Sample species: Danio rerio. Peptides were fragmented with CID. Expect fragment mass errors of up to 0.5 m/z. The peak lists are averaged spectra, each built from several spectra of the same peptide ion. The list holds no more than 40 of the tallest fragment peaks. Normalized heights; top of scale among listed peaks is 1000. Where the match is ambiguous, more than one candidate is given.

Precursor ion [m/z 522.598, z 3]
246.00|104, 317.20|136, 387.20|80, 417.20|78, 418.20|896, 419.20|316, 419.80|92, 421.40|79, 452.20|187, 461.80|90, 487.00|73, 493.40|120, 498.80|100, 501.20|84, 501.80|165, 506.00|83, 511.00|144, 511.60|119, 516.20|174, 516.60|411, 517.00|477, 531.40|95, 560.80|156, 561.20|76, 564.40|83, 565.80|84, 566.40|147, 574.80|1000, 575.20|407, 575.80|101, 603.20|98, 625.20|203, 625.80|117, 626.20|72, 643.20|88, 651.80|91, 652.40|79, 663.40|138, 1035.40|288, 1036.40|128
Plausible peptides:
1. LGTYEVEDQITAAR [confident]
Molecular formula: C67H108N18O25 | Monoisotopic mass: 1564.7733 Da | Share of listed intensity explained: 61%
Annotated peaks: [(246.00, "y2"), (317.20, "y3"), (418.20, "y4"), (531.40, "y5"), (452.20, "y8²⁺"), (501.80, "y9²⁺"), (566.40, "y10²⁺"), (564.40, "b5"), (663.40, "b6"), (1035.40, "b9"), (574.80, "b10²⁺"), (625.20, "b11²⁺"), (417.20, "b4-H2O"), (651.80, "b12-H2O²⁺"), (517.00, "p-H2O³⁺"), (419.20, "y4 iso1"), (1036.40, "b9 iso1")]